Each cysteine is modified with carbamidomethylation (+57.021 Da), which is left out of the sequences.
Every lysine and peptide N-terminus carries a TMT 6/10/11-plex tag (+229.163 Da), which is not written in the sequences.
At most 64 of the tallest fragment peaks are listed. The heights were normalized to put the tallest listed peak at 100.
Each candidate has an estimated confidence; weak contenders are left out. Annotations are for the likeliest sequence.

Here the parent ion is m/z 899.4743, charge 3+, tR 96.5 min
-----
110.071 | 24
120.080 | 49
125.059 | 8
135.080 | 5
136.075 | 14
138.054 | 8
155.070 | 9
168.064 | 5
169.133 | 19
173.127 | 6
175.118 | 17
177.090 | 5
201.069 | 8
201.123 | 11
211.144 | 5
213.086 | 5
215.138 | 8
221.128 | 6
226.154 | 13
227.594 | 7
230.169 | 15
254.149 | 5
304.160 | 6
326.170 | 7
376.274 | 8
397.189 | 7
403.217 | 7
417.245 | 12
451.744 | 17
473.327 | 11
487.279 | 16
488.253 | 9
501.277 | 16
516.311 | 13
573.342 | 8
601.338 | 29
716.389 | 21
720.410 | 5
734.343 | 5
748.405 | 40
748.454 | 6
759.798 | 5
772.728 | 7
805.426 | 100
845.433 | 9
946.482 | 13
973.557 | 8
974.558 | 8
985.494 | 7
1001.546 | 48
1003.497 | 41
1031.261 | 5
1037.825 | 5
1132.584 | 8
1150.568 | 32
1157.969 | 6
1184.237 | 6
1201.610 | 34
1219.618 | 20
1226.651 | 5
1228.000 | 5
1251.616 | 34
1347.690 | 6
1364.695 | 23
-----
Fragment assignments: b5 (805.43), Imm-F (120.08), b7 (1001.55), y9 (1003.50), b4 (748.41), b9-H2O (1201.61), y11 (1251.62), y10 (1150.57), b3 (601.34), y12 (1364.70), y6 (716.39), b9 (1219.62), y1 (175.12), intact tag (230.17), y8 (946.48), y4 (516.31), y3 (417.25), int SI (201.12), b2 (488.25), y7 (845.43), int LT (215.14), b8 (1132.58), a7 M+1 (974.56), a7 (973.56), a3 (573.34), y9-H2O (985.49), y2 (304.16), int SI-CO (173.13), int GPV (254.15), a4 (720.41)
ID: EEIFGPVMSILTFGTEAEVLER
How sure: very high, 99%
Calculated mass: 2695.3982 Da
Matched intensity: 68%
Protein match: 4-trimethylaminobutyraldehyde dehydrogenase (Aldh9a1, Q9JLJ2)
Position in protein: 390-411
Residues the ladder does not order: E1-E2, P6-V7, A17-E18

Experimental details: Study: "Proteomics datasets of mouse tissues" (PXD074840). Biological source: Mus musculus. Sample details: strain: C57BL/6N; sex: male and female mixed in TMT set. Digest: trypsin. Spectra were acquired by HCD fragmentation; the instrument was Orbitrap Exploris 240.